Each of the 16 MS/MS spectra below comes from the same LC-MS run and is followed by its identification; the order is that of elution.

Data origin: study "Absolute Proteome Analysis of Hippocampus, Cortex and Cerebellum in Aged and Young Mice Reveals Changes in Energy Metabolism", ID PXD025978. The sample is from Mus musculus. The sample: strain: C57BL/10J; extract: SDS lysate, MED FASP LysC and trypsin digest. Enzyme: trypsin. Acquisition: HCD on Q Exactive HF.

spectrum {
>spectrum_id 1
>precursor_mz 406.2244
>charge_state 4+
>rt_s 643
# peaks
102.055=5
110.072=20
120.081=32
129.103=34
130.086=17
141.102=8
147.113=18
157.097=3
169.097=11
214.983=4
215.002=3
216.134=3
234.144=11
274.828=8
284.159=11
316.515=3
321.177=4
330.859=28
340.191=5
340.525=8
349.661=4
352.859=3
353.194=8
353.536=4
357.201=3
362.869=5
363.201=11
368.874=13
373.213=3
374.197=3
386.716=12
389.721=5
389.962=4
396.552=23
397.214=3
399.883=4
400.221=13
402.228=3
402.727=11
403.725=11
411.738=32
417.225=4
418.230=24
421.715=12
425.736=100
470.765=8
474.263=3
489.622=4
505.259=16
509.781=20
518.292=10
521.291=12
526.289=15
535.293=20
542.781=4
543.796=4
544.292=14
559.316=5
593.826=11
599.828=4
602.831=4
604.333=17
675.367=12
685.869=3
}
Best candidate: RTTPRTHPAVSPSSK
Confidence in the match: 0.99
Elemental formula: C68H116N24O22 | Theoretical neutral mass: 1620.8696 Da | Cleavages seen: 8 of 14 | From protein: Ankyrin-2 (Ank2, Q8C8R3) | Protein positions: 1767-1781 | Residues whose order the peaks leave open: R1-H7
Interpreted peaks:
110.072 → Imm-H
129.103 → y1-H2O
130.086 → y1-NH3
141.102 → internal PA-CO
147.113 → y1
169.097 → internal PA
216.134 → y2-H2O
234.144 → y2
284.159 → b7(3+)
316.515 → b8(3+)
321.177 → y3
340.191 → b9(3+)
373.213 → b10(3+)
386.716 → y8(2+)
400.221 → y4-H2O
402.228 → b11(3+)
417.225 → b7-NH3(2+)
418.230 → y4
425.736 → b7(2+)
474.263 → b8(2+)
505.259 → y5
509.781 → b9(2+)
559.316 → b10(2+)
593.826 → b11-H2O(2+)
602.831 → b11(2+)
604.333 → y6
675.367 → y7
685.869 → b13-H2O(2+)

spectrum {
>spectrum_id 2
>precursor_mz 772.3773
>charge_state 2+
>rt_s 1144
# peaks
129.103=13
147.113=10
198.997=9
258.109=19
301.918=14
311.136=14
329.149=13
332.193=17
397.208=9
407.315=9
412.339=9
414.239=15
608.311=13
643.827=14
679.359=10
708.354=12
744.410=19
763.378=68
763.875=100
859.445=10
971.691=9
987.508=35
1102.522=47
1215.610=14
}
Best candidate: EGAALDQDNRAAGQK
Confidence in the match: 0.99
Elemental formula: C61H102N22O25 | Theoretical neutral mass: 1542.7386 Da | Cleavages seen: 8 of 14 | From protein: Microtubule-associated protein 1A (Map1a, Q9QYR6) | Protein positions: 1533-1547 | Residues whose order the peaks leave open: E1-A3, N9-A12, G13-Q14
Interpreted peaks:
129.103 → y1-H2O
147.113 → y1
258.109 → b3
311.136 → b4-H2O
329.149 → b4
332.193 → y3
608.311 → y11(2+)
643.827 → y12(2+)
744.410 → y7
763.378 → prec-H2O(2+)
763.875 → prec-NH3(2+)
859.445 → y8
987.508 → y9
1102.522 → y10
1215.610 → y11

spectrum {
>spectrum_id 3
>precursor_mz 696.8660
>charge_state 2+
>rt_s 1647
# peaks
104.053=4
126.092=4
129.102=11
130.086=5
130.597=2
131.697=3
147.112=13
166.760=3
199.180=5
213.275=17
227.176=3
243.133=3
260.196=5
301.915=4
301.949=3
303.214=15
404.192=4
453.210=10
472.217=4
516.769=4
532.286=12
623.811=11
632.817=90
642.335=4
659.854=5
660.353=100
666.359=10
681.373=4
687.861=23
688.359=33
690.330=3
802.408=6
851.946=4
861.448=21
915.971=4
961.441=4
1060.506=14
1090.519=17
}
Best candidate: LIFRESDNDRK
Confidence in the match: 0.90
Elemental formula: C59H97N19O20 | Theoretical neutral mass: 1391.7157 Da | Cleavages seen: 4 of 10 | From protein: Inositol polyphosphate-5-phosphatase A (Inpp5a, Q7TNC9) | Protein positions: 266-276 | Residues whose order the peaks leave open: F3-D7, N8-D9
Interpreted peaks:
129.102 → y1-H2O
130.086 → y1-NH3
147.112 → y1
199.180 → a2
227.176 → b2
303.214 → y2
532.286 → y4
623.811 → b10(2+)
687.861 → prec-H2O(2+)
688.359 → prec-NH3(2+)
861.448 → b7
1090.519 → b9

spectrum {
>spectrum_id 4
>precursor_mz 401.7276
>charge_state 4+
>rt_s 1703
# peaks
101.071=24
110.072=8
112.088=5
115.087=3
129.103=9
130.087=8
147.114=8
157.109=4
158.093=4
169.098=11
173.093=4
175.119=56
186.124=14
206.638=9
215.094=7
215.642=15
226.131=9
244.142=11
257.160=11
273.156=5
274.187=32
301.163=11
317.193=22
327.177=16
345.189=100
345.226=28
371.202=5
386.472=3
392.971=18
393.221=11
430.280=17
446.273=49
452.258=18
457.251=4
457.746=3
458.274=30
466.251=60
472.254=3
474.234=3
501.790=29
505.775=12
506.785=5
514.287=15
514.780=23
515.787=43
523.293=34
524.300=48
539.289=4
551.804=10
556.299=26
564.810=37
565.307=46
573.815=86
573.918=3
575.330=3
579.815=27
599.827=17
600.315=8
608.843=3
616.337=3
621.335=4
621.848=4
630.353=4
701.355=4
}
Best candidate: RSTITSREVQTAVR
Confidence in the match: 0.99
Elemental formula: C65H118N24O23 | Theoretical neutral mass: 1602.8802 Da | Cleavages seen: 10 of 13 | Residues whose order the peaks leave open: R1-S2, S6-E8
Interpreted peaks:
101.071 → Imm-Q
112.088 → Imm-R-NH3
157.109 → y1-H2O
158.093 → y1-NH3
173.093 → internal TA
175.119 → y1
226.131 → b2-H2O
244.142 → b2
257.160 → y2-NH3
274.187 → y2
317.193 → a3
327.177 → b3-H2O
345.189 → b3
345.226 → y3
393.221 → b7-NH3(2+)
430.280 → a4
446.273 → y4
457.251 → b8-H2O(2+)
458.274 → b4
466.251 → b8(2+)
472.254 → internal SREV
474.234 → internal TSRE
506.785 → b9-H2O(2+)
514.287 → y9-H2O(2+)
514.780 → y9-NH3(2+)
515.787 → b9(2+)
523.293 → y9(2+)
564.810 → y10-H2O(2+)
565.307 → y10-NH3(2+)
573.815 → y10(2+)
579.815 → b10(2+)
621.335 → b11-H2O(2+)
621.848 → y11-NH3(2+)
630.353 → y11(2+)

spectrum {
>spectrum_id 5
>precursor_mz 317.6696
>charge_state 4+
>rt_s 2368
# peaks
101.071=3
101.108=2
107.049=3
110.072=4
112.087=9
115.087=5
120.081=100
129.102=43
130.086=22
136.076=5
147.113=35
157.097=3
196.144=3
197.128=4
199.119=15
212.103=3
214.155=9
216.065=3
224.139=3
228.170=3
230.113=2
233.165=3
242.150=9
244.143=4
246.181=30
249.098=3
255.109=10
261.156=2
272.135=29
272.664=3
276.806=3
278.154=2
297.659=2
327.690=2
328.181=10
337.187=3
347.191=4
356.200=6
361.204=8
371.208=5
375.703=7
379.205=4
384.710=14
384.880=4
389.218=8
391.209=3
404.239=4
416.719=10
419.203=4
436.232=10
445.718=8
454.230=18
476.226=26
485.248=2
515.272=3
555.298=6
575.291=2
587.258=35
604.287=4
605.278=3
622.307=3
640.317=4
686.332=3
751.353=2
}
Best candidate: DRFQGRFDVK
Confidence in the match: 0.99
Elemental formula: C56H86N18O16 | Theoretical neutral mass: 1266.6469 Da | Cleavages seen: 7 of 9 | From protein: Sodium/potassium-transporting ATPase subunit beta-1 (Atp1b1, P14094) | Protein positions: 290-299 | Residues whose order the peaks leave open: Q4-G5, R6-F7
Interpreted peaks:
101.071 → Imm-Q
101.108 → Imm-K
112.087 → Imm-R-NH3
120.081 → Imm-F
129.102 → y1-H2O
130.086 → y1-NH3
147.113 → y1
228.170 → y2-H2O
244.143 → a2
246.181 → y2
255.109 → b2-NH3
272.135 → b2
361.204 → y3
384.880 → y9(3+)
391.209 → a3
416.719 → y7-NH3(2+)
419.203 → b3
445.718 → b7-NH3(2+)
454.230 → b7(2+)
476.226 → internal GRFD
587.258 → b5-NH3
604.287 → b5

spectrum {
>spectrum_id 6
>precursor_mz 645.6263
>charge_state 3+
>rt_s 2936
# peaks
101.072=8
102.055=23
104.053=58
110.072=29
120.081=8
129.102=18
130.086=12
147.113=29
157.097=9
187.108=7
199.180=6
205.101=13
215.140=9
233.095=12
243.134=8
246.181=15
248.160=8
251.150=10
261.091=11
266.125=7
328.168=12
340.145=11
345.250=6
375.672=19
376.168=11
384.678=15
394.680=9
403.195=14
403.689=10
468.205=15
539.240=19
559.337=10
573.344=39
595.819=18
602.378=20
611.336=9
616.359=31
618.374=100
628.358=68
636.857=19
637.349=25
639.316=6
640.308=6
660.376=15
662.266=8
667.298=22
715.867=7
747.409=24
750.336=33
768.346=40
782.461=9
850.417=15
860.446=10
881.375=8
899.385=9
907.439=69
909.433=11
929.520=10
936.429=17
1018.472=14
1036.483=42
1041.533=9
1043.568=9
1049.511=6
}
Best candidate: AMHQAQTMEGCSSPMVVK
Confidence in the match: 0.99
Elemental formula: C78H131N23O26S4 | Theoretical neutral mass: 1933.8518 Da | Cleavages seen: 14 of 17 | From protein: CUGBP Elav-like family member 1 (Celf1, P28659) | Protein positions: 167-184 | Residues whose order the peaks leave open: A1-H3, P14-M15
Interpreted peaks:
101.072 → Imm-Q
102.055 → Imm-E
104.053 → Imm-M
110.072 → Imm-H
129.102 → y1-H2O
130.086 → y1-NH3
147.113 → y1
205.101 → internal TM-CO
233.095 → internal TM
246.181 → y2
261.091 → internal ME
266.125 → internal HQ
328.168 → internal PMV
340.145 → b3
345.250 → y3
375.672 → b7-H2O(2+)
376.168 → b7-NH3(2+)
384.678 → b7(2+)
468.205 → b4
539.240 → b5
573.344 → y5
660.376 → y6
667.298 → b6
747.409 → y7
750.336 → b7-H2O
768.346 → b7
850.417 → y8
881.375 → b8-H2O
899.385 → b8
907.439 → y9
1018.472 → y10-H2O
1036.483 → y10

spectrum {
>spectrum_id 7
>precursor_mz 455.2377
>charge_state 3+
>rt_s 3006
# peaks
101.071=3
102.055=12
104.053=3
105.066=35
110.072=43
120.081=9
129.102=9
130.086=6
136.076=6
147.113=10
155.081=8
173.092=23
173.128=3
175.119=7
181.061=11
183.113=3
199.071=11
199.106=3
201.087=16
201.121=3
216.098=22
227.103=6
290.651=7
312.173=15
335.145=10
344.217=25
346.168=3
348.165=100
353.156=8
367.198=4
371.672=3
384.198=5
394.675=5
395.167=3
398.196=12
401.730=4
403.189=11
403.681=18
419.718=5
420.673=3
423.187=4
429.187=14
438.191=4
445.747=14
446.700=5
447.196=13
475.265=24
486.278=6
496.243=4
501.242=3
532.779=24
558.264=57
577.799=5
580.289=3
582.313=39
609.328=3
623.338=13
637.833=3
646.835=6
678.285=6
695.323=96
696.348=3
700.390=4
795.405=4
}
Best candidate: AEVDFDGRVVTR
Confidence in the match: 0.99
Elemental formula: C58H94N18O20 | Theoretical neutral mass: 1362.6892 Da | Cleavages seen: 7 of 11 | From protein: Proton-coupled zinc antiporter SLC30A9, mitochondrial (Slc30a9, Q5IRJ6) | Protein positions: 491-502 | Residues whose order the peaks leave open: G7-T11
Interpreted peaks:
102.055 → Imm-E
120.081 → Imm-F
173.092 → a2
175.119 → y1
201.087 → b2
344.217 → y6(2+)
401.730 → y7(2+)
475.265 → y8(2+)
532.779 → y9(2+)
582.313 → y10(2+)
637.833 → y11-H2O(2+)
646.835 → y11(2+)

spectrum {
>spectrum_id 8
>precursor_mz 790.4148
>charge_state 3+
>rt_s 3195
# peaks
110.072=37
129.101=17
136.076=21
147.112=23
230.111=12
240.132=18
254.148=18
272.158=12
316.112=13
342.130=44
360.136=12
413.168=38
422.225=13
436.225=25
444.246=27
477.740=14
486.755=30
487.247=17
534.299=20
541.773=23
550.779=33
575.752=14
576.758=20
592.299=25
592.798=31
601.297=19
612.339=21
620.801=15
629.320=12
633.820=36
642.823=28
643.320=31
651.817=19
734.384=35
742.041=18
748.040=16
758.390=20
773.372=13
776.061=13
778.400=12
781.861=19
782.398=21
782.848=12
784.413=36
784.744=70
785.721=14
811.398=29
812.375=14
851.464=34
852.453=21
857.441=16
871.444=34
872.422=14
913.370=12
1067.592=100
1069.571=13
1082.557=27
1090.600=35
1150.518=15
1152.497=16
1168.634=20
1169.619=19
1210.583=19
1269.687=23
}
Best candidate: TRLEAYHTQTTPLVEYYRK
Confidence in the match: 0.99
Elemental formula: C107H165N29O32 | Theoretical neutral mass: 2368.2175 Da | Cleavages seen: 9 of 18 | From protein: Adenylate kinase 2, mitochondrial (Ak2, Q9WTP6) | Protein positions: 185-203 | Residues whose order the peaks leave open: T1-Y6, P12-L13, E15-R18
Interpreted peaks:
110.072 → Imm-H
129.101 → y1-H2O
136.076 → Imm-Y
147.112 → y1
436.225 → b7(2+)
477.740 → b8-H2O(2+)
486.755 → b8(2+)
534.299 → y8(2+)
541.773 → b9-H2O(2+)
550.779 → b9(2+)
592.299 → b10-H2O(2+)
592.798 → b10-NH3(2+)
601.297 → b10(2+)
642.823 → b11-H2O(2+)
643.320 → b11-NH3(2+)
651.817 → b11(2+)
734.384 → b6
758.390 → y5
784.413 → prec-H2O(3+)
784.744 → prec-NH3(3+)
857.441 → y6
871.444 → b7
1067.592 → y8
1082.557 → b9-H2O
1168.634 → y9
1269.687 → y10

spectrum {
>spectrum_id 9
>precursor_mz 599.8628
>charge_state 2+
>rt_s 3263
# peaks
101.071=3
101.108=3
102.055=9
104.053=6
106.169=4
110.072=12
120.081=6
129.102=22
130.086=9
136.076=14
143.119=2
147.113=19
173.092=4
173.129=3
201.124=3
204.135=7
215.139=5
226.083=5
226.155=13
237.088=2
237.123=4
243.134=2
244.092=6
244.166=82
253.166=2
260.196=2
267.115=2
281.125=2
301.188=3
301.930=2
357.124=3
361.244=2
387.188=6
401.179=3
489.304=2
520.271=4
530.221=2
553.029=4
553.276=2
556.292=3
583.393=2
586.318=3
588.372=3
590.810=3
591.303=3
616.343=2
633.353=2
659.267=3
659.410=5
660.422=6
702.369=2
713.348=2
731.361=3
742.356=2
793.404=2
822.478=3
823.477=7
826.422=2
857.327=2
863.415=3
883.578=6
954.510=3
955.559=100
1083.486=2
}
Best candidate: LRTIVSIGDPK
Confidence in the match: 0.90
Elemental formula: C53H95N15O16 | Theoretical neutral mass: 1197.7081 Da | Cleavages seen: 3 of 10 | From protein: Serine/threonine-protein kinase PAK 2 (Pak2, Q8CIN4) | Protein positions: 236-246 | Residues whose order the peaks leave open: L1-V5, S6-D9
Interpreted peaks:
101.108 → Imm-K
129.102 → y1-H2O
130.086 → y1-NH3
147.113 → y1
173.129 → internal SI-CO
201.124 → internal SI
215.139 → internal TI
226.155 → y2-H2O
244.166 → y2
253.166 → b2-NH3
583.393 → b5
955.559 → b9

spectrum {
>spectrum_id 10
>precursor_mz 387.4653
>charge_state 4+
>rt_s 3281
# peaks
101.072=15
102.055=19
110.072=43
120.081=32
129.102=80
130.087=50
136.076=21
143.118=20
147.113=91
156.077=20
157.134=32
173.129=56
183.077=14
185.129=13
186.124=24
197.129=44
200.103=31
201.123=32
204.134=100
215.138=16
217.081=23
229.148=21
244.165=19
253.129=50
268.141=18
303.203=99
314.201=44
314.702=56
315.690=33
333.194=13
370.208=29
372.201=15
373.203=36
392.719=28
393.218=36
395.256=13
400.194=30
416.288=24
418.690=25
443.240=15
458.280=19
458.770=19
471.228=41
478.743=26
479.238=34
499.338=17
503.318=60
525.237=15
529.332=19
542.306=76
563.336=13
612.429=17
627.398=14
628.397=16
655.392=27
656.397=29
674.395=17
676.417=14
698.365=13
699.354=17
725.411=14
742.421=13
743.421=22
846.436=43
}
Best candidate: NREAASELLM(ox)RLK
Confidence in the match: 0.90
Elemental formula: C64H115N21O21S | Theoretical neutral mass: 1545.8297 Da | Cleavages seen: 6 of 12 | From protein: Spectrin beta chain, non-erythrocytic 1 (Sptbn1, Q62261) | Protein positions: 1260-1272 | Residues whose order the peaks leave open: N1-E3, A5-E7, M10-L12
Interpreted peaks:
102.055 → Imm-E
129.102 → y1-H2O
130.087 → y1-NH3
147.113 → y1
372.201 → a3
395.256 → y6(2+)
400.194 → b3
443.240 → a4
471.228 → b4
499.338 → y4-CH4SO
525.237 → b5-NH3
563.336 → y4
676.417 → y5
Probably mixed in: TGRGLGLSIVGK (3+), giving y2 204.134, y3 303.203, y4 416.288, y5 503.318, b6 542.306, b7 655.392, b8 742.421

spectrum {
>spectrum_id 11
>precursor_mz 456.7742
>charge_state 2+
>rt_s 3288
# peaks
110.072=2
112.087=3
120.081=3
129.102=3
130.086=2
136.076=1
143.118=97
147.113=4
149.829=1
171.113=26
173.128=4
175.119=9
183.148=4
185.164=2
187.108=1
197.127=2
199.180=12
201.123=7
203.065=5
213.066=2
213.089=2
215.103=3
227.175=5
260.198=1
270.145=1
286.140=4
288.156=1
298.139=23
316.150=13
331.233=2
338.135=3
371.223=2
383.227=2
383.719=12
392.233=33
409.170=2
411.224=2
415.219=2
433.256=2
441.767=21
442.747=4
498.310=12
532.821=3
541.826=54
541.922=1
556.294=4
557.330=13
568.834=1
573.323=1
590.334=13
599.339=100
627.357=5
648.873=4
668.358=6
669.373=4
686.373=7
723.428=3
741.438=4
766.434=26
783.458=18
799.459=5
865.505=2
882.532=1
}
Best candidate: ILEPEALK
Confidence in the match: 0.90
Elemental formula: C42H73N9O13 | Theoretical neutral mass: 911.5328 Da | Cleavages seen: 6 of 7 | From protein: Protocadherin Fat 2 (Fat2, Q5F226) | Protein positions: 1804-1811 | Residues whose order the peaks leave open: P4-E5
Interpreted peaks:
129.102 → y1-H2O
130.086 → y1-NH3
147.113 → y1
199.180 → a2
227.175 → b2
260.198 → y2
331.233 → y3
557.330 → y5
668.358 → y6-H2O
686.373 → y6
766.434 → b7
799.459 → y7

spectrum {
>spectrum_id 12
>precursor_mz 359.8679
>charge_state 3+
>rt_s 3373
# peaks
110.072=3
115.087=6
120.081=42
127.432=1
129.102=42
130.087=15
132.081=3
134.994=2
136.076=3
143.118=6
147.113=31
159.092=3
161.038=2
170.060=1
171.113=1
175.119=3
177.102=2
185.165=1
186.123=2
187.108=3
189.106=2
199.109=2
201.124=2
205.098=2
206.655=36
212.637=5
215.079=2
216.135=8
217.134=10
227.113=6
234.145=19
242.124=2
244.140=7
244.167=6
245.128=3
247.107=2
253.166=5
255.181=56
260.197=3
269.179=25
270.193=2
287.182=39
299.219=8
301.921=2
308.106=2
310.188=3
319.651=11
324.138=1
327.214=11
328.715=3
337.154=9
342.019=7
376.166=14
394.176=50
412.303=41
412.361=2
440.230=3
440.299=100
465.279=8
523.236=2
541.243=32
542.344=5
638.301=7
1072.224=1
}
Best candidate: LRGLPFGCSK
Confidence in the match: 0.99
Elemental formula: C48H80N14O12S | Theoretical neutral mass: 1076.5801 Da | Cleavages seen: 8 of 9 | Residues whose order the peaks leave open: L1-R2
Interpreted peaks:
120.081 → Imm-F
129.102 → y1-H2O
130.087 → y1-NH3
143.118 → internal GL-CO
147.113 → y1
161.038 → internal GC
171.113 → internal GL
177.102 → internal FG-CO
205.098 → internal FG
216.135 → y2-H2O
217.134 → internal PF-CO
234.145 → y2
245.128 → internal PF
253.166 → b2-NH3
269.179 → b5(2+)
270.193 → b2
299.219 → a3
308.106 → internal FGC
310.188 → b3-NH3
319.651 → y6(2+)
327.214 → b3
337.154 → y3
376.166 → y4-H2O
394.176 → y4
412.303 → a4
440.299 → b4
523.236 → y5-H2O
541.243 → y5
638.301 → y6

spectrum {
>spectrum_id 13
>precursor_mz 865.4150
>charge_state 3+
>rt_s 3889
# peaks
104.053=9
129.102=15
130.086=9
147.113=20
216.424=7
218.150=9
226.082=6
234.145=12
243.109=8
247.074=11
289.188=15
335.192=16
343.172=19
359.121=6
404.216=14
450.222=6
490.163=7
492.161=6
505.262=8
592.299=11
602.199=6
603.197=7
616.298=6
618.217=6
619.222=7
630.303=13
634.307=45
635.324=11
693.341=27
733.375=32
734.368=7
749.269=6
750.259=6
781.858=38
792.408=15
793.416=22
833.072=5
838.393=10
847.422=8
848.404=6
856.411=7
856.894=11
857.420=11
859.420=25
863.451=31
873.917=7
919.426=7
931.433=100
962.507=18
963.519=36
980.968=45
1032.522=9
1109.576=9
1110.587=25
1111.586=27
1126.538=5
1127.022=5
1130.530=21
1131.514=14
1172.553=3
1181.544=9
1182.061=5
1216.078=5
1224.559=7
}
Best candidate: RADQMRAMGIETSDIADVPSDTSK
Confidence in the match: 0.90
Elemental formula: C104H176N32O41S2 | Theoretical neutral mass: 2593.2112 Da | Cleavages seen: 11 of 23 | From protein: 1-phosphatidylinositol 4,5-bisphosphate phosphodiesterase (Plcb4, Q91UZ1) | Protein positions: 848-871 | Residues whose order the peaks leave open: R1-D3, Q4-E11, T12-D14, P19-S20
Interpreted peaks:
104.053 → Imm-M
129.102 → y1-H2O
130.086 → y1-NH3
147.113 → y1
234.145 → y2
335.192 → y3
343.172 → b3
450.222 → y4
616.298 → y6-H2O
630.303 → b11(2+)
634.307 → y6
733.375 → y7
781.858 → b14(2+)
838.393 → b15(2+)
848.404 → y8
859.420 → prec-H2O(3+)
873.917 → b16(2+)
919.426 → y9
931.433 → b17(2+)
980.968 → b18(2+)
1032.522 → y10
1126.538 → y21(2+)
1130.530 → b21(2+)
1172.553 → b22-NH3(2+)
1224.559 → b23(2+)

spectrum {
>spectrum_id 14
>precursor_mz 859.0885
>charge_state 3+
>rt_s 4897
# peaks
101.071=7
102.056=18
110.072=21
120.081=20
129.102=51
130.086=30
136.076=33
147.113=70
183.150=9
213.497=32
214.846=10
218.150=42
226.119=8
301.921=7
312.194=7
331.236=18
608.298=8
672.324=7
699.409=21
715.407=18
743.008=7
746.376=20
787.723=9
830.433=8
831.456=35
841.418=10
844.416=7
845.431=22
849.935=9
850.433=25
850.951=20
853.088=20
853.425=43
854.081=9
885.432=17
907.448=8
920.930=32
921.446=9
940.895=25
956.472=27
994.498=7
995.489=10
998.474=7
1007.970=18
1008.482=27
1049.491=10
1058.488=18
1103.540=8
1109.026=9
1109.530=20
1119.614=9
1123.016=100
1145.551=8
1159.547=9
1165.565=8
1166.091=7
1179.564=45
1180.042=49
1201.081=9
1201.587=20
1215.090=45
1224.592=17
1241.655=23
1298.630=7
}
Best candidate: (ac)-MNAARTGYRVFSANSTAACTELAK
Confidence in the match: 0.99
Elemental formula: C108H175N33O36S2 | Theoretical neutral mass: 2574.2319 Da | Cleavages seen: 13 of 23 | From protein: Phosphoribosyl pyrophosphate synthase-associated protein 1 (Prpsap1, Q9D0M1) | Protein positions: 1-24 | Residues whose order the peaks leave open: N2-R5, T6-S12, A13-N14
Interpreted peaks:
102.056 → Imm-E
120.081 → Imm-F
129.102 → y1-H2O
130.086 → y1-NH3
136.076 → Imm-Y
147.113 → y1
218.150 → y2
331.236 → y3
853.088 → prec-H2O(3+)
853.425 → prec-NH3(3+)
885.432 → b16(2+)
907.448 → y9
920.930 → b17(2+)
956.472 → b18(2+)
994.498 → y10
995.489 → y19(2+)
1007.970 → b19(2+)
1049.491 → b20-H2O(2+)
1058.488 → b20(2+)
1123.016 → b21(2+)
1145.551 → b10-NH3
1179.564 → y12
1201.587 → y23(2+)
1215.090 → b23(2+)

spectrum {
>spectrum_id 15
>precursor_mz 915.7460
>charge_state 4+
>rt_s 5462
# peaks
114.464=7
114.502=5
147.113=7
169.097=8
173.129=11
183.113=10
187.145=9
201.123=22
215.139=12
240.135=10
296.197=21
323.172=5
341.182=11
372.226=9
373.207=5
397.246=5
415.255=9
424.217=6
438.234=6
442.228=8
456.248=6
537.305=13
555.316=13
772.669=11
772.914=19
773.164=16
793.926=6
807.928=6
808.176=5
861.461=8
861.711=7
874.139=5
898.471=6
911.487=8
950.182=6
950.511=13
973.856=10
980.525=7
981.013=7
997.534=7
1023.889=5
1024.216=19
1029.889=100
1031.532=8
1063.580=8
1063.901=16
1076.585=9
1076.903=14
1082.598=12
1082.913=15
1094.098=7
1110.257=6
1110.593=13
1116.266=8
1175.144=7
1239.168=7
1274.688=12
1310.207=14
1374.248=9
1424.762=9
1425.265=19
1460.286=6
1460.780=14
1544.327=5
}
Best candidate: VTITGTPAATQAAQYLITQRITYEQGVRAANPQK
Confidence in the match: 0.90
Elemental formula: C160H263N47O51 | Theoretical neutral mass: 3658.9431 Da | Cleavages seen: 16 of 33 | From protein: RNA-binding protein Nova-1 (Nova1, Q9JKN6) | Protein positions: 472-505 | Residues whose order the peaks leave open: V1-T2, Y15-I17, T18-N31, P32-Q33
Interpreted peaks:
147.113 → y1
169.097 → internal PA
173.129 → a2
183.113 → b2-H2O
187.145 → internal TI-CO
201.123 → b2
215.139 → internal TI
240.135 → internal PAA
296.197 → b3-H2O
341.182 → internal TPAA
372.226 → y3
373.207 → internal TITG
397.246 → b4-H2O
415.255 → b4
555.316 → b6-H2O
911.487 → prec-NH3(4+)
950.182 → y25(3+)
950.511 → y25(3+)+i
973.856 → y26(3+)
980.525 → y17(2+)
997.534 → y27(3+)
1029.889 → y28(3+)
1063.580 → y29(3+)
1116.266 → y31(3+)
1175.144 → y20(2+)
1239.168 → y21(2+)
1274.688 → y22(2+)
1310.207 → y23(2+)
1374.248 → y24(2+)
1424.762 → y25(2+)
1425.265 → y25(2+)+i
1460.286 → y26(2+)
1460.780 → y26(2+)+i
1544.327 → y28(2+)

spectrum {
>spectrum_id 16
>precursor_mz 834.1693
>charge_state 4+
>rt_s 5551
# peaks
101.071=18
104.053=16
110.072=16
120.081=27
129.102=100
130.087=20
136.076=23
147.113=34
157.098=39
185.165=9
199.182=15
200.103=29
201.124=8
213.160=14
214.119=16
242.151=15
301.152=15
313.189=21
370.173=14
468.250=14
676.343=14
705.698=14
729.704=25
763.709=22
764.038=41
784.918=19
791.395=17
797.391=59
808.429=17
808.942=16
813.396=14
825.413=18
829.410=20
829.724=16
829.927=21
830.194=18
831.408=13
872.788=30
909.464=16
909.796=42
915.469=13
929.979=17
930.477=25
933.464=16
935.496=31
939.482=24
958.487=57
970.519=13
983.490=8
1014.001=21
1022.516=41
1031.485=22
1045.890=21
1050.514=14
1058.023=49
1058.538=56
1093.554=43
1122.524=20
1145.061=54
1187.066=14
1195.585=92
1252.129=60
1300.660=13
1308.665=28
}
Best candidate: GVGSSMAQLLTCAAQGNEHYTGVAARETAQALK
Confidence in the match: 0.90
Elemental formula: C139H229N43O48S2 | Theoretical neutral mass: 3332.6242 Da | Cleavages seen: 15 of 32 | From protein: Talin-2 (Tln2, Q71LX4) | Protein positions: 1100-1132 | Residues whose order the peaks leave open: G1-V2, S5-A7, N17-E18, H19-L32
Interpreted peaks:
101.071 → Imm-Q
104.053 → Imm-M
110.072 → Imm-H
129.102 → a2
130.087 → y1-NH3
136.076 → Imm-Y
147.113 → y1
157.098 → b2
200.103 → internal AQ
214.119 → b3
242.151 → internal QL
301.152 → b4
313.189 → internal AQL
370.173 → b5-H2O
705.698 → y20(3+)
763.709 → y22(3+)
764.038 → y22(3+)+i
797.391 → y23(3+)
808.429 → y15(2+)
813.396 → b9-H2O
831.408 → b9
872.788 → y25(3+)
915.469 → y26(3+)
929.979 → y17(2+)
930.477 → y17(2+)+i
958.487 → y18(2+)
1014.001 → y19-NH3(2+)
1022.516 → y19(2+)
1093.554 → y21(2+)
1145.061 → y22(2+)
1187.066 → y23-NH3(2+)
1195.585 → y23(2+)
1252.129 → y24(2+)
1308.665 → y25(2+)